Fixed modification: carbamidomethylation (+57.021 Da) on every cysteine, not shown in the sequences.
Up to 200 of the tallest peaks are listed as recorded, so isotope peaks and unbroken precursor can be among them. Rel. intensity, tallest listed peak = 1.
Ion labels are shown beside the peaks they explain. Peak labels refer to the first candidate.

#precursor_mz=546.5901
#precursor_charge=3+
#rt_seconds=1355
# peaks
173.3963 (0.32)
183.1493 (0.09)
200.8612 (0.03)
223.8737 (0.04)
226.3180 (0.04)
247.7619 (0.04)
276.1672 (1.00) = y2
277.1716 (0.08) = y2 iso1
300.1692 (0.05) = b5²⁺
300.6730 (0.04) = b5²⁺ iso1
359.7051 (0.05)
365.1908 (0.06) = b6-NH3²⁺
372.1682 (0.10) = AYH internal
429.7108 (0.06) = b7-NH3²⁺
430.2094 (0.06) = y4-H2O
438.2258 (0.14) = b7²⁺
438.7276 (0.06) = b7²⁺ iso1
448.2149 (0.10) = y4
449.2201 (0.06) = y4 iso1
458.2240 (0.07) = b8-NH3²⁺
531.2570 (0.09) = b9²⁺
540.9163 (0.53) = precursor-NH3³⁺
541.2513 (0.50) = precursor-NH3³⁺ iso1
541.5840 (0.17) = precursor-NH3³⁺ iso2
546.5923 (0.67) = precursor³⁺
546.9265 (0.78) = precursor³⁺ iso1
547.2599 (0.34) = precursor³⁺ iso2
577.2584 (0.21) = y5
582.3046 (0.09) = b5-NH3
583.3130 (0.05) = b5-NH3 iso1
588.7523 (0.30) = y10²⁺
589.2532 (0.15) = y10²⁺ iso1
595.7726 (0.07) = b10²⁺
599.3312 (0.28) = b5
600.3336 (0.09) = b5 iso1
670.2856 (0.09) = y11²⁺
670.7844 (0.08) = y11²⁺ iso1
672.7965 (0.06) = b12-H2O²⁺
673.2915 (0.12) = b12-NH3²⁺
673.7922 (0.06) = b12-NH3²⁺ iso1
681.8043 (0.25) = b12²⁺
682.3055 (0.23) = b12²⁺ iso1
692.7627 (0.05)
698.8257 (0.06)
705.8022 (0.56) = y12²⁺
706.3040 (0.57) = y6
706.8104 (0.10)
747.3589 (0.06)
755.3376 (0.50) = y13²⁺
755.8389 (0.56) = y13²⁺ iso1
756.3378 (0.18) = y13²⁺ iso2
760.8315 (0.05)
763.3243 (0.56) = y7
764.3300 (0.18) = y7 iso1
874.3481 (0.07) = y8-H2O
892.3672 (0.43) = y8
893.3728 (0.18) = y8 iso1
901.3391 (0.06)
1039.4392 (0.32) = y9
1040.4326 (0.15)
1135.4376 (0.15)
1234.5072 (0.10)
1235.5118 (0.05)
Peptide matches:
#1 KVAYHFEGEEGDTR (99%)
Modifications: none; Elemental formula: C71H104N20O25; Matched intensity: 89%; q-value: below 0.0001; Protein match: Acetate--CoA ligase (acsA2, A0A0D8FRT3); Position in protein: 96-109; Protein's organism: Ferrimicrobium acidiphilum; Measured neutral mass: 1636.748 Da; Order taken from the database: G11-D12, T13-R14

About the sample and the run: Organism of origin: Ferrimicrobium acidiphilum DSM 19497. Sample conditions: run type: fraction series; strain: DSM 19497; material: cells; fraction: basic reverse phase fraction 03. The sample was digested using trypsin. Recorded with HCD fragmentation (instrument: Orbitrap Fusion).